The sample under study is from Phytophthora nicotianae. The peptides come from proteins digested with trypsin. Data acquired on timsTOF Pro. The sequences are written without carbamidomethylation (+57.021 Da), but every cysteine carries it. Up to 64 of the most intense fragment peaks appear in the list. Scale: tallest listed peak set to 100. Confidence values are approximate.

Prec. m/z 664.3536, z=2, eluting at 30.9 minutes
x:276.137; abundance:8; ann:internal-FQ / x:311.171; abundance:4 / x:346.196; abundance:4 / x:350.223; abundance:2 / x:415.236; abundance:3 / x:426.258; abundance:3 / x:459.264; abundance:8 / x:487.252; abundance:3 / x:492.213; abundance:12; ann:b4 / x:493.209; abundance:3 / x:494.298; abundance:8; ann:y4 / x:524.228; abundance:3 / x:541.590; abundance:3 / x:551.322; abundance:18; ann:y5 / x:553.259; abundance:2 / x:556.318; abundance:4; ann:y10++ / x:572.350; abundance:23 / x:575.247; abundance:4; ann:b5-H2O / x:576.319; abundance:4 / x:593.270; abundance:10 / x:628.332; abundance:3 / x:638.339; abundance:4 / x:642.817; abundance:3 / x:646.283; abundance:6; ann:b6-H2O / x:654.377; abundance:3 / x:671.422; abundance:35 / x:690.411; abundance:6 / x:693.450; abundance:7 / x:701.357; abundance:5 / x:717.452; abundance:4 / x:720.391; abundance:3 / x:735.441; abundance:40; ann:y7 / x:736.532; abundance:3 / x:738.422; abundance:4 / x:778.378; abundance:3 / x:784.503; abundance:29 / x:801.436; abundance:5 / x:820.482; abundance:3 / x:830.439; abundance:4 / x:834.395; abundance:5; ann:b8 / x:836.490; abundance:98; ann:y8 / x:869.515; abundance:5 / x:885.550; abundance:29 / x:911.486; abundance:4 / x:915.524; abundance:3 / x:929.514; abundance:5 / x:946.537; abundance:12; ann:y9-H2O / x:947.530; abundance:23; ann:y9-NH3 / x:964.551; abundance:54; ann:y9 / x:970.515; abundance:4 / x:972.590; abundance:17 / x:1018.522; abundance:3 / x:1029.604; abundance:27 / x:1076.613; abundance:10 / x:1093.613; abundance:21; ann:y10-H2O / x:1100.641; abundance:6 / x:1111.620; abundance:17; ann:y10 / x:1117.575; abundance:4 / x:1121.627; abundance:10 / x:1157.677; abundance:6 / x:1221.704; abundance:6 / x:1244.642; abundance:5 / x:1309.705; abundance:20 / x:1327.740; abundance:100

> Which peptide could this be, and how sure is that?
SEFQTALGFTVK 99%

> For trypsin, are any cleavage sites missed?
No, none.

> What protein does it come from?
Calcineurin B protein 2 (AM587_10009865, A0A0W8DNN0), residues 70 to 81 (shared; other genes: 2).

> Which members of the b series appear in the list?
b4 and b8.

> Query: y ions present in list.
y4, y5, y7, y8, y9 and y10.